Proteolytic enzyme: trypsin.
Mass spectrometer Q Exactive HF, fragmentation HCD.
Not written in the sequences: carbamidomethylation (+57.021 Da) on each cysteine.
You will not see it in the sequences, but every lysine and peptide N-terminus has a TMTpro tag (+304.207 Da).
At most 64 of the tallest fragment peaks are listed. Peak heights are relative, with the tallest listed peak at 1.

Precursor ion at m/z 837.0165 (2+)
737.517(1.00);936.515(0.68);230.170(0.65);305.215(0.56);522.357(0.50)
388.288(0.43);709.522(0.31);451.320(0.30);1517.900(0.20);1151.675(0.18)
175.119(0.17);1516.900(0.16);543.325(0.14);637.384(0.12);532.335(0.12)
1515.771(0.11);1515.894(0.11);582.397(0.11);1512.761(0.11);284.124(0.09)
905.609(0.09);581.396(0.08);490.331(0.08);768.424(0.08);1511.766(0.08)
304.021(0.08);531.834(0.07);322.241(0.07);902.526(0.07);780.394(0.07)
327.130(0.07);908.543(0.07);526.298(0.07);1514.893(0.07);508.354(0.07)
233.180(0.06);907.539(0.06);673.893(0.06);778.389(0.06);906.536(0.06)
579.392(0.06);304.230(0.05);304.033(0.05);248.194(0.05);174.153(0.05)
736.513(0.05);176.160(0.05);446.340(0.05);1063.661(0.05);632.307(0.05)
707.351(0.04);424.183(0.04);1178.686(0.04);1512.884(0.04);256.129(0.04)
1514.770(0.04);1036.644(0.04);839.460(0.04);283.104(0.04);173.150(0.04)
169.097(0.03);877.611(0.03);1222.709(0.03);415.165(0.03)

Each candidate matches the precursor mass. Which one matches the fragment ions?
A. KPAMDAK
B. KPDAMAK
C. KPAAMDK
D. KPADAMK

Best fit: A
Matched b and y ions by option: 11 for A, 7 for B, 7 for C and 7 for D.

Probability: 0.99
Explained peaks: b_1 = 737.517 | y_6 = 936.515 | intact tag = 305.215 | y_2 = 522.357 | a_1 = 709.522 | y_1 = 451.320 | b_5 = 1151.675 | y_3 = 637.384 | b_3 = 905.609 | y_4 = 768.424 | b_4 = 1036.644 | y_5 = 839.460 | a_3 = 877.611 | b_6 = 1222.709 | internal-PAMD = 415.165